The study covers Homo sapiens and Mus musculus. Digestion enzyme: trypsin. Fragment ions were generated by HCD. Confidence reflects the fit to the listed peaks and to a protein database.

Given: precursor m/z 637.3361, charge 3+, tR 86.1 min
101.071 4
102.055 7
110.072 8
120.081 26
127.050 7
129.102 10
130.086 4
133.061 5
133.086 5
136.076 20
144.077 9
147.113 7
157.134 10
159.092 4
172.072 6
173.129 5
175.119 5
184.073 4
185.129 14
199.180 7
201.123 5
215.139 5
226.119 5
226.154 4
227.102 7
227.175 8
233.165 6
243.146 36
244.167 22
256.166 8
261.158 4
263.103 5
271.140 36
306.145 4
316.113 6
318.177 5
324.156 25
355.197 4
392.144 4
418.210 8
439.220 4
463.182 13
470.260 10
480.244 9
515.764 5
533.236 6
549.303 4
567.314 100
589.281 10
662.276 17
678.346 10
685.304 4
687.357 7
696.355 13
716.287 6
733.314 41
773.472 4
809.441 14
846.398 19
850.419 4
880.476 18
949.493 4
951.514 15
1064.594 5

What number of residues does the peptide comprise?
Peptide length = 17 residues.

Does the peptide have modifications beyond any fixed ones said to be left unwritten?
Yes, the following: carbamidomethylation on the N-terminus.

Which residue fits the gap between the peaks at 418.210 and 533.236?
Delta = 115.026; match: aspartate (D) (residue mass 115.027).

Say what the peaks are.
ion	m/z
imm. E	102.055
imm. F	120.081
y1-18	129.102
y1-17	130.086
a1	144.077
y1	147.113
internal-AI-28	157.134
b1	172.072
internal-AI	185.129
internal-IL-28	199.180
y2-18	226.154
internal-EP	227.102
internal-IL	227.175
a2	243.146
y2	244.167
internal-LAA	256.166
internal-FD	263.103
b2	271.140
internal-EPP-18	306.145
internal-DEA	316.113
internal-EPP	324.156
y3-18	355.197
internal-FDE	392.144
b3	418.210
internal-FDEA	463.182
y4	470.260
b4	533.236
y5-18	549.303
y5	567.314
b5	662.276
y6-18	678.346
y6	696.355
b6-17	716.287
b6	733.314
y7	809.441
b7	846.398
y8	880.476
y9	951.514
y10	1064.594

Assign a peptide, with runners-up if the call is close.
{"(+57.02)-NVFDEAILAALEPPEPK": "good"}

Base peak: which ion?
Ion: y5. m/z: 567.314. Corresponds to the last 5 residues (PPEPK), charge 1+.

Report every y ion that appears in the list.
y1, y2, y4, y5, y6, y7, y8, y9 and y10.

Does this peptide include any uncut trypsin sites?
None present.

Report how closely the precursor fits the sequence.
Theoretical m/z = 637.3350, thus error = +1.7 ppm.